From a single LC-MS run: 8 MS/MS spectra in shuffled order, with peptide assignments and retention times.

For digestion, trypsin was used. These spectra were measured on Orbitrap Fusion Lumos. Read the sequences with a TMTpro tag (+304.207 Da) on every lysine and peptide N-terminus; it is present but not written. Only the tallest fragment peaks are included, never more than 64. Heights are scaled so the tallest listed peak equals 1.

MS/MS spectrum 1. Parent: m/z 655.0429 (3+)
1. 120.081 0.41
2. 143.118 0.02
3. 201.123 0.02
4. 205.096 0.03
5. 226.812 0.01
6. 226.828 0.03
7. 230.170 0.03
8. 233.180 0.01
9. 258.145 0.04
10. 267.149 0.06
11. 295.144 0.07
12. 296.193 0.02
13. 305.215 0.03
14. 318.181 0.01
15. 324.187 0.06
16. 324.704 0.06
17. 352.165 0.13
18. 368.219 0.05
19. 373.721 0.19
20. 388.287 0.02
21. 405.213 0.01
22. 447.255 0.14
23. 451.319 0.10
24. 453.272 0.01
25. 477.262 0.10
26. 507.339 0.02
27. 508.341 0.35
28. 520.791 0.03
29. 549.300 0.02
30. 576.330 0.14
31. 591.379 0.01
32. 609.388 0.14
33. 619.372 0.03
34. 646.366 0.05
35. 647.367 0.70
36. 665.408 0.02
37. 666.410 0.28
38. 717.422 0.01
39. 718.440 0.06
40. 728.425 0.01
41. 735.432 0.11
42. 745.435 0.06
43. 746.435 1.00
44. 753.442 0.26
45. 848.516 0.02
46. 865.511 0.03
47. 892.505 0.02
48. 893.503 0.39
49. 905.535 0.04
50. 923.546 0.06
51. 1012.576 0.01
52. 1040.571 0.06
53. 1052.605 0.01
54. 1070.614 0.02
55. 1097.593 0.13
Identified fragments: y1+ +K = 451.319, y2+ +G = 508.341, y3+ +T = 609.388, y4+ +G = 666.410, y5+ +S = 753.442, y7+ +GL = 923.546, y8+ +F = 1070.614, b2+ +GD = 477.262, b3+ +V = 576.330, b4+ +A = 647.367, b5+ +V = 746.435, b6+ +F = 893.503, b7+ +F = 1040.571, b8+ +G = 1097.593, y3-H2O+ = 591.379, y3-H2O++ = 296.193, y4-H2O++ = 324.704, y5-H2O+ = 735.432, y5-H2O++ = 368.219, y6-H2O+ = 848.516, y7-H2O+ = 905.535, y7-H2O++ = 453.272, y8-H2O+ = 1052.605, b5-H2O+ = 728.425, a4+ = 619.372, a5+ = 718.440, a6+ = 865.511, a7+ = 1012.576, int. LS = 201.123, int. FG = 205.096, int. GLS = 258.145, int. FF-CO = 267.149, int. FF = 295.144, int. AVF = 318.181, int. FFG = 352.165, int. FGLS = 405.213, Imm-F = 120.081, intact tag = 305.215
Best hit: GDVAVFFGLSGTGK
Confidence: 0.99
RT: 86.1 min

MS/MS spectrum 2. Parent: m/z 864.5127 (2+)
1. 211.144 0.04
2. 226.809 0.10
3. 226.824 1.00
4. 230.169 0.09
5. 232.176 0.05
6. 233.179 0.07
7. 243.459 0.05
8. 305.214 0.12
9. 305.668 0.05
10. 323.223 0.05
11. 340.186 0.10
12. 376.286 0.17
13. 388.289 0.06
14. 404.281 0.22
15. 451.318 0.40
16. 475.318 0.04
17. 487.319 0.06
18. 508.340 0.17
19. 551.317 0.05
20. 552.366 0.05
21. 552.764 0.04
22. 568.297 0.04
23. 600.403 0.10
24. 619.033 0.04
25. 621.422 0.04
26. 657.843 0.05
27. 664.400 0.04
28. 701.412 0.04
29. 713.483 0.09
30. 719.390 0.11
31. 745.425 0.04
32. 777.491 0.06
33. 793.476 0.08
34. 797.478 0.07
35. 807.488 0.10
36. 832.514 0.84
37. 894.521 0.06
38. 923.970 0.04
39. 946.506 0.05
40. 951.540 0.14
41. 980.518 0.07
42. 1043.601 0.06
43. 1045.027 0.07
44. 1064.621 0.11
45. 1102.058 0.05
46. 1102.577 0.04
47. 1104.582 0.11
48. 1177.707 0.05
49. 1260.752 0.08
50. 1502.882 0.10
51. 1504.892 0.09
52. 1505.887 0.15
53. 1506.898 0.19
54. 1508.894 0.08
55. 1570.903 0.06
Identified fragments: y1+ +K = 451.318, y2+ +G = 508.340, y3+ +L = 621.422, y5+ +GE = 807.488, y6+ +S = 894.521, y7+ +G = 951.540, y8+ +L = 1064.621, y9+ +L = 1177.707, b1+ +V = 404.281, b2+ +M[+15.9949] = 551.317, b3+ +L = 664.400, b4+ +L = 777.491, y10-CH4SO+ = 1260.752, b2-CH4SO+ = 487.319, b3-CH4SO+ = 600.403, b4-CH4SO+ = 713.483, b8-CH4SO+ = 1043.601, a1+ = 376.286, p-CH4SO++ = 832.514, intact tag = 305.214
Best hit: VM[+15.9949]LLGSGELGK
Confidence: 0.99
RT: 73.4 min

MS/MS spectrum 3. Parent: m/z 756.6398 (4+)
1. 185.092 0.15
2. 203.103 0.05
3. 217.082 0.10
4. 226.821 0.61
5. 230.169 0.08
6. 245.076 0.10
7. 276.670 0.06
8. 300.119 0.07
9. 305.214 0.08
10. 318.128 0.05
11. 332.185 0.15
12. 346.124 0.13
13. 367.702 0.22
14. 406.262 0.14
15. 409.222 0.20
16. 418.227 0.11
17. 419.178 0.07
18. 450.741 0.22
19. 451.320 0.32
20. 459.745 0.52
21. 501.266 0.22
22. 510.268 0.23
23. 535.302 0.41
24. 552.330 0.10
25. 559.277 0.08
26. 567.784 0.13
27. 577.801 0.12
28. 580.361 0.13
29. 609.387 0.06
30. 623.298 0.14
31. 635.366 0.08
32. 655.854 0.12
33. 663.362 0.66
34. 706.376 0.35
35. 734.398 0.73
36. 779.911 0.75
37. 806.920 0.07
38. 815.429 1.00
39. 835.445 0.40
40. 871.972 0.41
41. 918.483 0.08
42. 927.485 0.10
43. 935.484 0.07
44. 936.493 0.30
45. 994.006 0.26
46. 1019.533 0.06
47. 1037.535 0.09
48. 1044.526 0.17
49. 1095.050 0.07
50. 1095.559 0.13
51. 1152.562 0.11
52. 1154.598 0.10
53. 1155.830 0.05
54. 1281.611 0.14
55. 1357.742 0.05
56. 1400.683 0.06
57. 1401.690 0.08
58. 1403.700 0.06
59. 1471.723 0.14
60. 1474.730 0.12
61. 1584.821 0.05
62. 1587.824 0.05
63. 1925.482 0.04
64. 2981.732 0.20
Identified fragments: y1+ +K = 451.320, y2+ +E = 580.361, y7+ = 1154.598, y7++ = 577.801, y8++ +R = 655.854, y9++ +T = 706.376, y10++ +F = 779.911, y11++ +A = 815.429, y12++ +L = 871.972, y14++ +DE = 994.006, y15++ +T = 1044.526, y16++ +T = 1095.050, b1+ +T = 406.262, b2+ +E = 535.302, b3+ +Q = 663.362, b4+ +A = 734.398, b5+ +T = 835.445, b6+ +T = 936.493, b7+ +T = 1037.535, b8+ +D = 1152.562, b9+ +E = 1281.611, b14++ = 935.484, y11-NH3++ = 806.920, y13-H2O++ = 927.485, b6-H2O+ = 918.483, b7-H2O+ = 1019.533, a3+ = 635.366, int. TT-H2O = 185.092, int. TT = 203.103, int. TD = 217.082, int. DE = 245.076, int. TTD-H2O = 300.119, int. TTD = 318.128, int. TDE = 346.124, int. TTTD = 419.178, intact tag = 305.214, y16++ M+1 = 1095.559
Best hit: TEQATTTDELAFTRPYGEQEK
Confidence: 0.99
RT: 62.1 min

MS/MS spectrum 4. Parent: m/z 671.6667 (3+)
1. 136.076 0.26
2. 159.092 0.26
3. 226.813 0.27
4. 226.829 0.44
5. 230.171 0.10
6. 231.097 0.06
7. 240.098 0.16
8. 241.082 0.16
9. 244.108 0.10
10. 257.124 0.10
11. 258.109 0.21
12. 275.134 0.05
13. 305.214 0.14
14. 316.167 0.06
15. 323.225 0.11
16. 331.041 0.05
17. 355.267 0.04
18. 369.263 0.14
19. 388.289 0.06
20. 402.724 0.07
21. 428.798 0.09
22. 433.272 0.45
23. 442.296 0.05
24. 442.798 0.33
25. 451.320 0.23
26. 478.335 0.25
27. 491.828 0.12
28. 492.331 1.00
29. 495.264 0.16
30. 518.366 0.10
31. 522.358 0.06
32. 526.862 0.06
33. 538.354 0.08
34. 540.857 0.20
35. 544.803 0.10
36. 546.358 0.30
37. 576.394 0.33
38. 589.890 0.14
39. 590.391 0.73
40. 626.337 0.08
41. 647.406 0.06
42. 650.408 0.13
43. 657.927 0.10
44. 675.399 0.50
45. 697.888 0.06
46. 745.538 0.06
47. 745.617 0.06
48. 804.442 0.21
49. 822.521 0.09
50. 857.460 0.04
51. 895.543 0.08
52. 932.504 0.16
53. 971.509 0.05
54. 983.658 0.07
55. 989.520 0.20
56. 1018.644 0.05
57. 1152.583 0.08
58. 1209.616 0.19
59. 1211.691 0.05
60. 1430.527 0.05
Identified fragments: y2+ +QQ = 275.134, b1+ +Q = 433.272, b2+ +L = 546.358, b3+ +E = 675.399, b4+ +E = 804.442, b5+ +Q = 932.504, b6+ +G = 989.520, b7+ +Y = 1152.583, b8+ +G = 1209.616, y2-H2O+ = 257.124, y2-NH3+ = 258.109, b6-H2O+ = 971.509, a2+ = 518.366, a3+ = 647.406, Imm-Y = 136.076, Imm-W = 159.092, intact tag = 305.214
Best hit: QLEEQGYGWLTEQQ
Confidence: 0.99
RT: 76.3 min

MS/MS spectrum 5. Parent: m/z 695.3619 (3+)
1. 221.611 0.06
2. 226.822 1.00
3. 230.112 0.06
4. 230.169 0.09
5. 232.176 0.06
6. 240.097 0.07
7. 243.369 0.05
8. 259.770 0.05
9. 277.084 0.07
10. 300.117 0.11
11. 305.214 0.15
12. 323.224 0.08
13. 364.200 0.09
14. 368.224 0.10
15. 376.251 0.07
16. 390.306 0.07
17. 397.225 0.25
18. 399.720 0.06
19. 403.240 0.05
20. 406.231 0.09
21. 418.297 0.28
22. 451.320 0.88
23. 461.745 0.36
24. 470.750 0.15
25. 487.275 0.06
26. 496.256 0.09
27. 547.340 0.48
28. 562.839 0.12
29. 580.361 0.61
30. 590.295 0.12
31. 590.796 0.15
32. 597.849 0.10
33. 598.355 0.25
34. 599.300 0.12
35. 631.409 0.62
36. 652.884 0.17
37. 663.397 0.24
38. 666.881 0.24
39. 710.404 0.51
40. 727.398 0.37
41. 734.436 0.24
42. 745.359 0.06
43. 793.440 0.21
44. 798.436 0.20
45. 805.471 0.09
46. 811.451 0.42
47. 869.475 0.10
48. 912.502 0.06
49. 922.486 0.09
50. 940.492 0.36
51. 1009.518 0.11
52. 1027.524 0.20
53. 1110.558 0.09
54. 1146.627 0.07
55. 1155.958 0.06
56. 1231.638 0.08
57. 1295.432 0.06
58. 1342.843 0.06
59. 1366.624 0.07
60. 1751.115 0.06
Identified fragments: y1+ +K = 451.320, y2+ +E = 580.361, y3+ +M[+15.9949] = 727.398, y3++ = 364.200, y4+ +A = 798.436, y4++ = 399.720, y5+ +A = 869.475, b1+ +I = 418.297, b2+ +E = 547.340, b3+ +Y = 710.404, b4+ +T = 811.451, b5+ +E = 940.492, b6+ +S = 1027.524, y3-CH4SO+ = 663.397, y4-CH4SO+ = 734.436, y5-CH4SO+ = 805.471, b4-H2O+ = 793.440, b5-H2O+ = 922.486, b6-H2O+ = 1009.518, b7-H2O+ = 1110.558, a1+ = 390.306, a5+ = 912.502, int. SAA = 230.112, int. M[+15.9949]E = 277.084, intact tag = 305.214
Best hit: IEYTESTSAAM[+15.9949]EK
Confidence: 0.99
RT: 53.0 min

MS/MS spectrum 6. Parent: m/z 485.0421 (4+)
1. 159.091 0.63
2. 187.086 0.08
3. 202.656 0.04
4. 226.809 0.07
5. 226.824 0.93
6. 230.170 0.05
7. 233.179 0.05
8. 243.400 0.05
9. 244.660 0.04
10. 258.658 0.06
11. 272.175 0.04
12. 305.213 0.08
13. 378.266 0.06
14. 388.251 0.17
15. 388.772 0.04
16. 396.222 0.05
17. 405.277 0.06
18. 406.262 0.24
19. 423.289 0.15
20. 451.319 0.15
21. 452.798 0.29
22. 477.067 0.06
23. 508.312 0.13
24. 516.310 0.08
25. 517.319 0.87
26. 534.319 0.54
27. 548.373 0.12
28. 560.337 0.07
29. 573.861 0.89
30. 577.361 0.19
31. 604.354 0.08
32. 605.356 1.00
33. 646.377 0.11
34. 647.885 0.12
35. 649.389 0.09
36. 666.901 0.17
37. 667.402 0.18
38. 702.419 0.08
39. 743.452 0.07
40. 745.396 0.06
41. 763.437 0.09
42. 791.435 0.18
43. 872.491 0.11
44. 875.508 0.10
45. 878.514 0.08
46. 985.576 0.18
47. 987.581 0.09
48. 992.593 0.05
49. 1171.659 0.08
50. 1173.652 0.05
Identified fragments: y1+ +K = 451.319, y2+ +P = 548.373, y5++ +SLR = 452.798, y6++ +E = 517.319, y7++ +L = 573.861, y8++ +W = 666.901, y9++ +A = 702.419, b1+ +T = 406.262, b2+ +Q = 534.319, b3+ +A = 605.356, b4+ +W = 791.435, y6-H2O++ = 508.312, b2-H2O+ = 516.310, a1+ = 378.266, a3+ = 577.361, a4+ = 763.437, Imm-W = 159.091, intact tag = 305.213, y8++ M+1 = 667.402
Best hit: TQAWLESLRPK
Confidence: 0.99
RT: 73.5 min

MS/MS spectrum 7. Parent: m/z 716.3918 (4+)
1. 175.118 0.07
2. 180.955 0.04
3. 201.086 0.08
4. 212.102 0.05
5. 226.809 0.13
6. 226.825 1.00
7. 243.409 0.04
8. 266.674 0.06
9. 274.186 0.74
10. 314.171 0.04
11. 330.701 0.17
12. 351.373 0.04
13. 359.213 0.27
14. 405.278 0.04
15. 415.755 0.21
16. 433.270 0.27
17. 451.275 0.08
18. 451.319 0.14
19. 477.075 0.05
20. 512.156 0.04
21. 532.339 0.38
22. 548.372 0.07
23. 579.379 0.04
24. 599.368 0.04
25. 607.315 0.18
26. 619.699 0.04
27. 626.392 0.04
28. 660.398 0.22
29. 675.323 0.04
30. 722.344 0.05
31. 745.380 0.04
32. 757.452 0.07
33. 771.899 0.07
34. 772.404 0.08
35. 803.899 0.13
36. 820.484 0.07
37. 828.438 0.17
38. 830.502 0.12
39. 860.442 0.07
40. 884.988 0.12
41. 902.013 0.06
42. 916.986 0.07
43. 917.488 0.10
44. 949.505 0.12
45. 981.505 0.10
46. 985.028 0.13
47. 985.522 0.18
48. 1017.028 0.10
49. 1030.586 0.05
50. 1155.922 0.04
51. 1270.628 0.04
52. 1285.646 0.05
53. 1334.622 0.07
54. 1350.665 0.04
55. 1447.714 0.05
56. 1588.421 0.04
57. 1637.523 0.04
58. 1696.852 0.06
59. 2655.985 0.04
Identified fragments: y1+ +R = 175.118, y2+ +V = 274.186, y5+ +FAD = 607.315, y6+ +D = 722.344, y12++ = 675.323, y14++ +TR = 803.899, y15++ +I = 860.442, y16++ +L = 916.986, y17++ +E = 981.505, y18++ +A = 1017.028, b2+ +GA = 433.270, b3+ +V = 532.339, b4+ +Q = 660.398, b6+ +GI = 830.502, b8+ +AE = 1030.586, b12++ = 757.452, y12-CH4SO+ = 1285.646, y14-CH4SO++ = 771.899, y15-CH4SO++ = 828.438, y16-CH4SO++ = 884.988, y17-CH4SO++ = 949.505, y18-CH4SO++ = 985.028, a2+ = 405.278, int. IAE = 314.171, y14-CH4SO++ M+1 = 772.404, y16++ M+1 = 917.488, y18-CH4SO++ M+1 = 985.522
Best hit: GAVQGIAELITRPGLM[+15.9949]NVDFADVR
Confidence: 0.99
RT: 87.7 min

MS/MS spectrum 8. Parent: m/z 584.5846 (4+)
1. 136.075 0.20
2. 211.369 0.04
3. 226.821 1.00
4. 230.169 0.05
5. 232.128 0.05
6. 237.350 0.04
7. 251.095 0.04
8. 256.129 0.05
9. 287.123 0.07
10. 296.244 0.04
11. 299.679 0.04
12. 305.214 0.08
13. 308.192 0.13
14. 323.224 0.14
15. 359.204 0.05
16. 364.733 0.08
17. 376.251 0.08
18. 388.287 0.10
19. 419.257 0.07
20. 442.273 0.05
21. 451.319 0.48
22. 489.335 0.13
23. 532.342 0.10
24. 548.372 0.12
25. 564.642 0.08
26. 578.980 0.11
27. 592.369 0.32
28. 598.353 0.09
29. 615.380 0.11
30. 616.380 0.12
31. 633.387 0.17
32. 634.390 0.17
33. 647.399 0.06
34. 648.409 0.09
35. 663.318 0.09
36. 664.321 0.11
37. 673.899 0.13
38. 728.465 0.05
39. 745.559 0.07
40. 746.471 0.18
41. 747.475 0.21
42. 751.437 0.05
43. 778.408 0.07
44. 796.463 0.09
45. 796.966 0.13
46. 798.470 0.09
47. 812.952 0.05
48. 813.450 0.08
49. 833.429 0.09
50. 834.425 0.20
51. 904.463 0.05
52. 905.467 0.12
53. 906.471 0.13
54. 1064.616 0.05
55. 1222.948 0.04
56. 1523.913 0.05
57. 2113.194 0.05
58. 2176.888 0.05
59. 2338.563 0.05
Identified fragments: y1+ +K = 451.319, y2+ +M[+15.9949] = 598.353, y2++ = 299.679, b1+ +A = 376.251, b2+ +I = 489.335, b4+ +FD = 751.437, b5++ +K = 592.369, b6++ +Y = 673.899, b8++ +YD = 812.952, Imm-Y = 136.075, intact tag = 305.214, b8++ M+1 = 813.450
Best hit: AIFDKYYDLM[+15.9949]K
Confidence: 0.99
RT: 78.2 min